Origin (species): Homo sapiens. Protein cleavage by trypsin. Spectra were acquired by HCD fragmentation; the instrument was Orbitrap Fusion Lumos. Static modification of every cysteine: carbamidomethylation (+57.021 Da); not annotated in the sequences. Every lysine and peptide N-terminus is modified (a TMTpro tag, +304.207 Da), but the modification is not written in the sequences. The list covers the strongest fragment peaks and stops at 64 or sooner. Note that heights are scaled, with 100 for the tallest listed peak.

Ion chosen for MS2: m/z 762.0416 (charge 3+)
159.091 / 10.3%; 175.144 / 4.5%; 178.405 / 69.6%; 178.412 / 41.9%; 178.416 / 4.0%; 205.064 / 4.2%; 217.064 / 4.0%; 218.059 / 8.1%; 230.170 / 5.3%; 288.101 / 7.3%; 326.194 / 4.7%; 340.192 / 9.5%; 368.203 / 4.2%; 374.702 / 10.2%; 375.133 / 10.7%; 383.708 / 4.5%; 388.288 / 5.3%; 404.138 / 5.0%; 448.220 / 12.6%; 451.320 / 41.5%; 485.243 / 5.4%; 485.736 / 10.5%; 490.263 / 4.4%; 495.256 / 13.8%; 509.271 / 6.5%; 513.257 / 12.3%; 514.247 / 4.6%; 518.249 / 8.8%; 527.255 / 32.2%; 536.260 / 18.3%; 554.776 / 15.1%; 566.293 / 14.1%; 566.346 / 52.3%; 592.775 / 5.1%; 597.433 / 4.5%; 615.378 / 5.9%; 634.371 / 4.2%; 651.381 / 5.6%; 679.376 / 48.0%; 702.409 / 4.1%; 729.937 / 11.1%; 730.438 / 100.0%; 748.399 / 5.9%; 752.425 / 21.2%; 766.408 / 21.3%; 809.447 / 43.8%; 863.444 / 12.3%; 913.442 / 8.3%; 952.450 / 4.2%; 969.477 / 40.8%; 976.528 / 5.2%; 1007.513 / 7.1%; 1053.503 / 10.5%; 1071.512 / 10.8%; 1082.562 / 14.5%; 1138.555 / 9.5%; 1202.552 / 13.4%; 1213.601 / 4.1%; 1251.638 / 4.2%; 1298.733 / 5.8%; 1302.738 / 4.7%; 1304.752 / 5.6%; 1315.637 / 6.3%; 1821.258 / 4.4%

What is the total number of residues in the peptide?
Peptide length = 15 residues.

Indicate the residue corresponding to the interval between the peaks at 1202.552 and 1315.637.
The interval measures 113.085 and matches leucine or isoleucine (L/I), residue mass 113.084.

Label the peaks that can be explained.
{"y_1 +K": 451.320, "y_2 +D": 566.346, "y_3 +W": 752.425, "y_4 +G": 809.447, "y_5 +C": 969.477, "y_5^2": 485.243, "y_6 +I": 1082.562, "y_7 +M": 1213.601, "b_2 +GM[Oxidation]": 509.271, "b_3 +G": 566.293, "b_4 +L": 679.376, "b_5 +S": 766.408, "b_6 +M[Oxidation]": 913.442, "b_8 +GT": 1071.512, "b_9 +M": 1202.552, "b_10 +I": 1315.637, "y_3-NH3^2": 368.203, "b_4-CH4SO": 615.378, "b_5-CH4SO": 702.409, "b_5-H2O": 748.399, "b_7-H2O": 952.450, "b_8-CH4SO": 1007.513, "b_8-H2O": 1053.503, "b_9-CH4SO": 1138.555, "b_10-CH4SO": 1251.638, "a_4": 651.381, "int(M[Oxidation]G)": 205.064, "int(CG)": 218.059, "int(CGW)": 404.138, "immonium W": 159.091}

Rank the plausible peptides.
GM[Oxidation]GLSM[Oxidation]GTMICGWDK
Confidence in the match: high, 99%
Not ruled out: none found

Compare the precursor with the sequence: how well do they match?
Against the calculated m/z of 762.0412, the error is +0.6 ppm.

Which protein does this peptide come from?
Proteasome subunit beta type-5 (PSMB5, P28074), residues 151 to 165.

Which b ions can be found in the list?
b2, b3, b4, b5, b6, b8, b9 and b10.